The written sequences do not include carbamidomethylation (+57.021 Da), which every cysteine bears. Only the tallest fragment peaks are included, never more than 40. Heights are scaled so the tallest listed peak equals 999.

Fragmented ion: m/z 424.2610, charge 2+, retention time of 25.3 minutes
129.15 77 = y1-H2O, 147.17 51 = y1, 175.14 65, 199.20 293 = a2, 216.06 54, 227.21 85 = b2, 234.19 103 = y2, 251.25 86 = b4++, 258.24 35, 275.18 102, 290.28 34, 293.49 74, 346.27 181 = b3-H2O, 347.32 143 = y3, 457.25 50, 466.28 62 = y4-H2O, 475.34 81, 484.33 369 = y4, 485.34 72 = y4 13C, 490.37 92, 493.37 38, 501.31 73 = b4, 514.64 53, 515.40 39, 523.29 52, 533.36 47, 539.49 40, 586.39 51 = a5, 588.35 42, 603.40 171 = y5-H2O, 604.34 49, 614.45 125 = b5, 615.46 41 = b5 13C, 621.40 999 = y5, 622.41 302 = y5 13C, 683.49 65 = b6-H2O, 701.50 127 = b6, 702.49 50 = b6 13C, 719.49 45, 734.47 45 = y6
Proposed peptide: LIHHLSK [99%]
Formula: C39H66N12O9
Calculated mass: 846.5076 Da
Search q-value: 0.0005
Protein match: MFS transporter (B9G79_13495, A0A1Z3NAL8)
Protein positions: 129-135
Species: Bdellovibrio bacteriovorus
Neutral mass: 846.507 Da
Residues whose order the peaks leave open: none

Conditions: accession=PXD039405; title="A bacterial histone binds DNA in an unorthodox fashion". Protein cleavage by trypsin. Peptide fragmentation: CID. Fragment m/z values are accurate only to about 0.5.